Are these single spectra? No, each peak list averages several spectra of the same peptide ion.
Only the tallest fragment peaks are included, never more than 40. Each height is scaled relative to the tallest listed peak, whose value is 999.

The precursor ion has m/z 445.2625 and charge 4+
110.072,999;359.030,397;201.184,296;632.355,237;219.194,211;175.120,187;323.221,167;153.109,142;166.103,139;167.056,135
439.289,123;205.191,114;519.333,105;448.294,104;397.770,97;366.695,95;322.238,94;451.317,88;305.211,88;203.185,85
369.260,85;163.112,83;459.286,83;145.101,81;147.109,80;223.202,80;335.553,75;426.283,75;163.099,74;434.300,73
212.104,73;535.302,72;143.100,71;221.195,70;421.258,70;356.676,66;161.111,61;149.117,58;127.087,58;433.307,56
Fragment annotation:
y1	175.120
y3	421.258
y4	535.302
y5	632.355
b1++	369.260
b2++	397.770
b3++	448.294
b3-H2O++	439.289
imm(H)	110.072
intact tag	305.211
Putative peptide: [+304.2054]-K[+304.2054]GTHNPNFVR (confidence 99%)
Share of listed intensity explained: 39%
Backbone bonds with an ion: 7 of 9
Source protein: N-acetylglucosamine-6-phosphate deacetylase (nagA, P0AF18)
Position in protein: 140-149
Species: Escherichia coli
Stretches of unproven order: H4-N5, F8-V9

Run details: Organism: Escherichia coli. The data were collected using HCD fragmentation.